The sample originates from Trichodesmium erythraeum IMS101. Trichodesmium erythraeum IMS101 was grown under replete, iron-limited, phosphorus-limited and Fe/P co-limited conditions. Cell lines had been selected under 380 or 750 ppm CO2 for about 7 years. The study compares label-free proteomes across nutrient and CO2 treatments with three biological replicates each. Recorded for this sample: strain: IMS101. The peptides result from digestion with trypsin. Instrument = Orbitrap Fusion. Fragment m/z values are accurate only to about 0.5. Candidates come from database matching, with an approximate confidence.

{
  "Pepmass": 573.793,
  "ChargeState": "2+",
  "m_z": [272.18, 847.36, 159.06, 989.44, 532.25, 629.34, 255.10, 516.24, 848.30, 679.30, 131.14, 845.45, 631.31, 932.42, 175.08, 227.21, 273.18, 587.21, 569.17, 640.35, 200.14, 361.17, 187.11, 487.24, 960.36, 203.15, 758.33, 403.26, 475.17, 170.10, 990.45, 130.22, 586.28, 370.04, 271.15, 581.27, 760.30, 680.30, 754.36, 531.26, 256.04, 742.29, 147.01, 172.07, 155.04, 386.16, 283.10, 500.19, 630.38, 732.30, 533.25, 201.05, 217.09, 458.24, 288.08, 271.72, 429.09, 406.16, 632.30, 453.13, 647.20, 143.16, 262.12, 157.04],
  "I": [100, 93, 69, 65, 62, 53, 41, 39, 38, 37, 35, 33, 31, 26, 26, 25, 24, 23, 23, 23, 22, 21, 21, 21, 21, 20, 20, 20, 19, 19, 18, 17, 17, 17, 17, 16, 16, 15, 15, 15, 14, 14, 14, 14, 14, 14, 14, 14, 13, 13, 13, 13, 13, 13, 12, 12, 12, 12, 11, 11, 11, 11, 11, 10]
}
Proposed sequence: WISEVGNVDK (prob. 99%)
Matched intensity: 34% | Taxon: Trichodesmium erythraeum | Order not fixed by the main ion series: none
Fragment annotation: 147.01 = y1 | 262.12 = y2 | 272.18 = a2 | 361.17 = y3 | 458.24 = y4-NH3 | 475.17 = y4 | 516.24 = b4 | 532.25 = y5 | 533.25 = y5 isotope | 631.31 = y6 | 632.30 = y6 isotope | 758.33 = a7 | 760.30 = y7 | 847.36 = y8 | 848.30 = y8 isotope | 960.36 = y9